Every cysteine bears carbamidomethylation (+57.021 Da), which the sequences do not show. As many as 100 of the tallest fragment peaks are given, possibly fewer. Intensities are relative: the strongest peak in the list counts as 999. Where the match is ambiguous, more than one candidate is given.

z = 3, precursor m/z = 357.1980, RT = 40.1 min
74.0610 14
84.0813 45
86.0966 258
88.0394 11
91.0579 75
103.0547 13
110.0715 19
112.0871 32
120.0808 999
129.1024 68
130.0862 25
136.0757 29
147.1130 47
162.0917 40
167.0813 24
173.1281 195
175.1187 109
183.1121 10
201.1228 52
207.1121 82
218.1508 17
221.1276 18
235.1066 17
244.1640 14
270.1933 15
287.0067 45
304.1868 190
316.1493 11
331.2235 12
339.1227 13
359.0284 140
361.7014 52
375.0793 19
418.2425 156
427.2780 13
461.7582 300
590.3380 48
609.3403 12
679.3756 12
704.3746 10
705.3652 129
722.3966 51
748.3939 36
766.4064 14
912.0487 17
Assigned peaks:
* 175.1187 = y(1)
* 331.2235 = y(2)
* 304.1868 = y(4)(2+)
* 722.3966 = y(5)
* 361.7014 = y(5)(2+)
* 418.2425 = y(6)(2+)
* 461.7582 = y(7)(2+)
* 235.1066 = b(2)
* 427.2780 = y(3)-NH3
* 590.3380 = y(4)-NH3
* 704.3746 = y(5)-H2O
* 705.3652 = y(5)-NH3
* 207.1121 = a(2)
* 173.1281 = int. SI-CO
* 183.1121 = int. SI-H2O
* 201.1228 = int. SI
* 270.1933 = int. LR
* 316.1493 = int. SID
* 86.0966 = imm. L/I
* 88.0394 = imm. D
* 112.0871 = imm. R-NH3
* 120.0808 = imm. F
* 136.0757 = imm. Y
Candidate sequences:
  FSIDYLRR	confident
PTMs: none; Precursor error: +0.5 ppm; Matched intensity: 79%; Bond coverage: 6 of 7; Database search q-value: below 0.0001; Taxon: Sordaria macrospora; Precursor neutral mass: 1068.572 Da

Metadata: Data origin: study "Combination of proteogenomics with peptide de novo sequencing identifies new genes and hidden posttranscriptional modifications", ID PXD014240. Origin (species): Sordaria macrospora. Sample details: strain: R19027 (wild type); genotype: wild type; genome: PRJNA391581; material: mycelium; time: 7 days; medium: BMM liquid medium; method: trypsin digestion, pH 8. The digesting enzyme was trypsin.